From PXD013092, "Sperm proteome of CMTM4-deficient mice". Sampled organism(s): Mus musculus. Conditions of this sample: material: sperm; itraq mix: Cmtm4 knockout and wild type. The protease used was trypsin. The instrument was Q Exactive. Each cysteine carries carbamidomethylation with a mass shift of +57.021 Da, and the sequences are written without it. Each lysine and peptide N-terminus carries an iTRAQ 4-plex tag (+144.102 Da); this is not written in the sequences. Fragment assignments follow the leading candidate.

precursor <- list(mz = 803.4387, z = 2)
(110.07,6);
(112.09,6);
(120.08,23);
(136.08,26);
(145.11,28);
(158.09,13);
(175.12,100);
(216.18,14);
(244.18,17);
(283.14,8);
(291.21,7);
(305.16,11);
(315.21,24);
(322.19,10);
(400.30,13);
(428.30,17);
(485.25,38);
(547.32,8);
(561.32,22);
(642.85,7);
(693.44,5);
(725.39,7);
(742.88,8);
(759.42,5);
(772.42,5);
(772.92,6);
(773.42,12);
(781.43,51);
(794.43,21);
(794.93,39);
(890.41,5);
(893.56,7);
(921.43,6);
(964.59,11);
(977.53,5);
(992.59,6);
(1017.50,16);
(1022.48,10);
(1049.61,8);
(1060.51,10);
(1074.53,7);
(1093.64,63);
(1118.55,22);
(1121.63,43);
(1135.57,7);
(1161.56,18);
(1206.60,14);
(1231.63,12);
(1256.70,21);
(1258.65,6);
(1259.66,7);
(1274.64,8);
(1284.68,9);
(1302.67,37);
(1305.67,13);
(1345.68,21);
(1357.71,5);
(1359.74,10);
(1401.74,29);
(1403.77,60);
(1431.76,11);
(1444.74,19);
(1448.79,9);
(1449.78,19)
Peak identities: 112.09 immonium R-NH3, 120.08 immonium F, 136.08 immonium Y, 145.11 tag ion, 158.09 y_1-NH3, 175.12 y_1, 216.18 a_1, 244.18 b_1, 305.16 y_2-NH3, 315.21 b_2, 322.19 y_2, 400.30 a_3, 428.30 b_3, 485.25 y_3, 794.43 parent-H2O++, 794.93 parent-NH3++, 890.41 y_7-NH3, 1060.51 y_9-NH3, 1093.64 a_10, 1121.63 b_10, 1161.56 y_10-NH3, 1256.70 a_11, 1274.64 y_11-NH3, 1284.68 b_11, 1345.68 y_12-NH3, 1403.77 a_12, 1431.76 b_12
Candidate peptides:
1. VALTGLTVAEYFR plus a sodium ion in place of a proton (+21.982 Da), site not determined [90%]
Taxon: Mus musculus